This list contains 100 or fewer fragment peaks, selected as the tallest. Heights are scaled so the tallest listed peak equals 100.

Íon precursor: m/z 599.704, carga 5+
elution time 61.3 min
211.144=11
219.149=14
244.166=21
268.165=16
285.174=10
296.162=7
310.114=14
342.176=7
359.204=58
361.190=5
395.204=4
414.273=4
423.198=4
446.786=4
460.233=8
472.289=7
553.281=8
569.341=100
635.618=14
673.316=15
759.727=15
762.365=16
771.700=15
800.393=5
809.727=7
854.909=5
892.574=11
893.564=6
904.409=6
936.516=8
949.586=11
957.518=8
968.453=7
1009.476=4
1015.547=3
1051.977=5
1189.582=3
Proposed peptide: [Gln->pyro-Glu]-QAILGDHPSSFRHDGYGSHGPLLPLPSR
Est. probability: 0.90
Lower-ranked matches: none
Modified residues: cyclisation to pyroglutamate on the N-terminus | Chemical formula: C134H200N40O39 | Calculated monoisotopic mass: 2993.4896 Da | Explained intensity: 61% | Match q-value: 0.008 | From protein: Heterogeneous nuclear ribonucleoprotein L-like (Hnrnpll, Q921F4) | Protein's organism: Mus musculus | Neutral mass: 2993.484 Da | Order taken from the database: Q1-I3, L4-H7, P8-H19, P21-L22, P26-R28
Peak identities:
211.144: PL internal
268.165: a_3
285.174: y_5^2
296.162: b_3
310.114: GDH internal
342.176: y_3-NH3
359.204: y_3
423.198: LGDH internal
446.786: y_8^2
472.289: y_4
569.341: y_5
759.727: y_21^3
771.700: b_22^3
949.586: y_9
1051.977: b_20^2

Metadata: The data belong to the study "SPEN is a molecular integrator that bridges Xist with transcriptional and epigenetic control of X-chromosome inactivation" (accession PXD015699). Sample: Mus musculus. The sample: material: nuclear extract; extract: GFP-trap immunoprecipitate. Digestion protease: trypsin. Peptides were fragmented with HCD and the spectra were recorded on Q Exactive HF-X.